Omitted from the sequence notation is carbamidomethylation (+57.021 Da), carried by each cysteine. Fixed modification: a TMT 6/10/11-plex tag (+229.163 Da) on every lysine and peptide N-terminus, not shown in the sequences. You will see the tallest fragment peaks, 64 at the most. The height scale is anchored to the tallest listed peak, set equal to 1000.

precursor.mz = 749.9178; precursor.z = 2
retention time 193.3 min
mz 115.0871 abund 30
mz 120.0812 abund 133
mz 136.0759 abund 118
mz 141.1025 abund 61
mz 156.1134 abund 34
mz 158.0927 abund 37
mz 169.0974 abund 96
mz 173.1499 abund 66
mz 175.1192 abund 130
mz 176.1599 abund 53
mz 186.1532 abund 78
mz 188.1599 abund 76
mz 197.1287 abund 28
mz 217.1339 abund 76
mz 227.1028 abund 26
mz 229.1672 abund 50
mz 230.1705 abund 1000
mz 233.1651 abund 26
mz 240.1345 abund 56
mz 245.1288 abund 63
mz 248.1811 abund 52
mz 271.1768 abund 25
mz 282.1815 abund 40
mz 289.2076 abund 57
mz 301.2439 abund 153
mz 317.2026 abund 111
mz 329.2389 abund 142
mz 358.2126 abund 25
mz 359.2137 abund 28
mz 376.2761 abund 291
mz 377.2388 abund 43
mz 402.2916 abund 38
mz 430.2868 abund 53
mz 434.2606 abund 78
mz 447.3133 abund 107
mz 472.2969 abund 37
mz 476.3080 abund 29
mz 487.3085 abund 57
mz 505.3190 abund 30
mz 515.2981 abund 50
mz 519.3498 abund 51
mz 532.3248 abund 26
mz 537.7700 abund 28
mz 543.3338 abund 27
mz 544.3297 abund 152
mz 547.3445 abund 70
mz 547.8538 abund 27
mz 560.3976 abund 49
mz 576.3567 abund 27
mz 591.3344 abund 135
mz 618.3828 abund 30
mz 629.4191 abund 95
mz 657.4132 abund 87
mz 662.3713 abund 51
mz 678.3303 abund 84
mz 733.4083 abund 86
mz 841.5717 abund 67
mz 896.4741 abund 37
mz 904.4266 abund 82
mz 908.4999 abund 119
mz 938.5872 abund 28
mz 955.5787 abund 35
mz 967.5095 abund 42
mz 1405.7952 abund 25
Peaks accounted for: {"y1 +R": 175.12, "y4 +PFI": 532.32, "y8": 908.50, "b1 +V": 329.24, "b2 +F": 476.31, "b3 +D": 591.33, "b4 +A": 662.37, "b5 +A": 733.41, "b6 +Y": 896.47, "b7 +A": 967.51, "y1-NH3": 158.09, "y2-NH3": 271.18, "y4-NH3": 515.30, "a1": 301.24, "internal-PFI": 358.21, "F immonium": 120.08, "Y immonium": 136.08, "cleaved tag": 230.17}
Leading candidate: VFDAAYAPFIR - firm
PTMs: only the fixed ones | Elemental formula: C70[13C]4H108N15[15N]O17 | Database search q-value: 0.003 | From protein: Aminotransferase class I/classII large domain-containing protein (EMIHUDRAFT_456646, R1EUC3) | Residues: 242-252 | Neutral mass: 1497.821 Da | Cleavage: one end was not made by the enzyme | Stretches of unproven order: P8-I10

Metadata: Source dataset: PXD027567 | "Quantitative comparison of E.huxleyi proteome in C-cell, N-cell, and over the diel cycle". Taxon: Emiliania huxleyi. Enzymatic digestion was performed using trypsin. The instrument in this experiment was Q Exactive HF; ions were fragmented by HCD.